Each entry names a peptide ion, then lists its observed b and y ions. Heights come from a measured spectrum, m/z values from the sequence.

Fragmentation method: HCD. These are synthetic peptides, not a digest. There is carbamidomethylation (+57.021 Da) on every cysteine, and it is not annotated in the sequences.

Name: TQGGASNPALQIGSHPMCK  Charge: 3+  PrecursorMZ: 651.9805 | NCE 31
1338.666[41] = y12
1241.613[11] = y11
1170.576[32] = y10
1057.492[39] = y9
1025.501[3] = b11
929.433[57] = y8
897.442[5] = b10
862.914[57] = y17 2+
834.403[8] = y16 2+
816.349[98] = y7
805.893[6] = y15 2+
784.358[12] = b9
770.374[14] = y14 2+
759.328[15] = y6
726.858[11] = y13 2+
672.296[14] = y5
669.836[80] = y12 2+
621.310[5] = y11 2+
616.269[31] = b7
585.792[12] = y10 2+
535.237[100] = y4
529.250[3] = y9 2+
465.220[5] = y8 2+
438.184[8] = y3
415.194[4] = b5
408.678[7] = y7 2+
344.156[4] = b4
307.143[27] = y2
287.135[14] = b3
230.114[97] = b2
147.113[19] = y1

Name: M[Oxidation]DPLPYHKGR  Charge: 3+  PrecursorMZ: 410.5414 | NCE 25
870.494[1] = y7
757.410[46] = y6
733.323[1] = b6
660.358[5] = y5
570.259[1] = b5
541.791[12] = y9 2+
497.294[11] = y4
484.277[77] = y8 2+
473.206[1] = b4
435.751[20] = y7 2+
379.209[100] = y6 2+
360.235[14] = y3
360.122[2] = b3
330.682[3] = y5 2+
263.070[28] = b2
249.151[9] = y4 2+
232.140[5] = y2
180.621[1] = y3 2+
175.119[2] = y1

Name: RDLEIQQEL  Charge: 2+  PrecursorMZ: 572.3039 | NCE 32
1012.506[21] = b8
883.463[49] = b7
755.405[100] = b6
627.346[90] = b5
517.262[1] = y4
514.262[97] = b4
506.757[6] = b8 2+
442.235[5] = b7 2+
389.203[3] = y3
385.219[7] = b3
378.206[8] = b6 2+
314.177[8] = b5 2+
272.135[4] = b2
261.145[5] = y2
257.635[1] = b4 2+
132.102[24] = y1

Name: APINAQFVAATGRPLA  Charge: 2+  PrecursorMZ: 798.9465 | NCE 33
1525.849[1] = y15
1428.796[19] = y14
1315.712[60] = y13
1297.701[3] = b13
1201.669[39] = y12
1141.600[1] = b12
1130.632[61] = y11
1084.579[1] = b11
1002.573[87] = y10
983.531[1] = b10
912.494[3] = b9
855.505[75] = y9
841.457[6] = b8
763.428[10] = y15 2+
756.436[100] = y8
754.423[3] = b15 2+
742.388[9] = b7
697.881[1] = b14 2+
685.399[48] = y7
649.354[5] = b13 2+
614.362[33] = y6
595.320[18] = b6
513.314[24] = y5
467.261[42] = b5
456.293[4] = y4
396.224[70] = b4
300.192[18] = y3
282.181[23] = b3
203.139[1] = y2
169.097[84] = b2

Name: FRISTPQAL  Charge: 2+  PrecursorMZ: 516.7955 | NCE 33
901.489[16] = b8
830.452[63] = b7
729.414[1] = y7
702.393[2] = b6
605.341[100] = b5
529.298[1] = y5
504.293[7] = b4
451.248[8] = b8 2+
428.250[9] = y4
417.261[2] = b3
415.730[6] = b7 2+
351.700[15] = b6 2+
331.198[1] = y3
304.177[4] = b2
303.174[1] = b5 2+
203.139[33] = y2
132.102[29] = y1

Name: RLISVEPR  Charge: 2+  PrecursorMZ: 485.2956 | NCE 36
813.483[30] = y7
795.472[6] = b7
700.399[22] = y6
698.420[64] = b6
587.315[19] = y5
569.377[16] = b5
500.283[3] = y4
470.309[9] = b4
401.214[2] = y3
383.277[3] = b3
272.172[100] = y2
270.192[2] = b2
175.119[41] = y1

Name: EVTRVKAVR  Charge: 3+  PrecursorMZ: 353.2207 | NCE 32
572.388[11] = y5
473.319[26] = y4
464.806[20] = y8 2+
415.272[70] = y7 2+
364.748[13] = y6 2+
345.224[70] = y3
274.187[15] = y2
175.119[100] = y1

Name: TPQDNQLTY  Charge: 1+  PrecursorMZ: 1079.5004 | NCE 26
978.453[19] = y8
898.427[50] = b8
881.400[38] = y7
797.379[100] = b7
684.295[83] = b6
638.314[4] = y5
556.236[36] = b5
524.271[4] = y4
442.193[20] = b4
396.213[1] = y3
327.166[7] = b3
283.129[1] = y2
199.108[4] = b2

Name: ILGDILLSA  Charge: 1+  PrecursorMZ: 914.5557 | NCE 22
825.508[20] = b8
801.472[1] = y8
738.476[78] = b7
688.388[4] = y7
631.366[1] = y6
625.392[100] = b6
516.339[3] = y5
512.308[52] = b5
403.255[4] = y4
399.224[20] = b4
290.171[1] = y3
284.197[1] = b3
227.175[3] = b2
177.087[1] = y2

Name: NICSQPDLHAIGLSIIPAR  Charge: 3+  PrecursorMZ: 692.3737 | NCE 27
1147.695[7] = y11
1010.636[9] = y10
939.599[6] = y9
924.493[100] = y17 2+
844.478[26] = y16 2+
826.515[19] = y8
800.962[4] = y15 2+
736.933[44] = y14 2+
656.409[12] = y6
653.814[4] = b12 2+
630.893[5] = y12 2+
569.377[5] = y5
568.761[4] = b10 2+
456.293[8] = y4
388.165[10] = b3
343.209[16] = y3
228.134[22] = b2
175.119[4] = y1

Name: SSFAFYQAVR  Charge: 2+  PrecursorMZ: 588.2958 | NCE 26
1088.552[1] = y9
1001.520[19] = y8
902.404[2] = b8
854.452[68] = y7
831.367[1] = b7
783.415[100] = y6
703.309[2] = b6
636.346[76] = y5
544.780[2] = y9 2+
540.245[8] = b5
501.264[30] = y8 2+
473.283[26] = y4
427.730[2] = y7 2+
393.177[30] = b4
392.211[8] = y6 2+
345.224[14] = y3
322.140[32] = b3
318.677[1] = y5 2+
274.187[9] = y2
175.119[12] = y1
175.071[12] = b2

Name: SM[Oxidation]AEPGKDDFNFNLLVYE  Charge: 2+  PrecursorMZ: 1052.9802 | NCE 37
1469.600[4] = b13
1355.557[4] = b12
1208.489[20] = b11
1094.446[10] = b10
947.378[6] = b9
832.351[3] = b8
791.846[18] = b14 2+
735.304[12] = b13 2+
717.324[2] = b7
678.282[21] = b12 2+
604.748[18] = b11 2+
547.727[3] = b10 2+
532.207[1] = b5
435.154[67] = b4
410.192[2] = y3
311.124[52] = y2
306.112[79] = b3
235.075[100] = b2
148.060[8] = y1

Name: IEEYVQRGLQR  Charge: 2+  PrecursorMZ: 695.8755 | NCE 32
1216.632[26] = b10
1088.573[14] = b9
918.468[11] = b7
757.443[3] = y6
639.333[11] = y10 2+
634.308[4] = b5
629.384[4] = y5
574.812[100] = y9 2+
535.240[11] = b4
510.291[62] = y8 2+
473.283[20] = y4
372.177[20] = b3
303.178[6] = y2
243.134[30] = b2
175.119[48] = y1

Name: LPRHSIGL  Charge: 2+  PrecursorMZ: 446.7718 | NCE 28
779.452[54] = y7
761.442[20] = b7
704.420[33] = b6
682.399[15] = y6
591.336[77] = b5
526.298[5] = y5
504.304[20] = b4
390.230[100] = y7 2+
389.239[2] = y4
381.224[54] = b7 2+
367.245[9] = b3
352.714[30] = b6 2+
302.207[7] = y3
296.172[60] = b5 2+
252.656[6] = b4 2+
211.144[3] = b2
189.123[40] = y2
132.102[24] = y1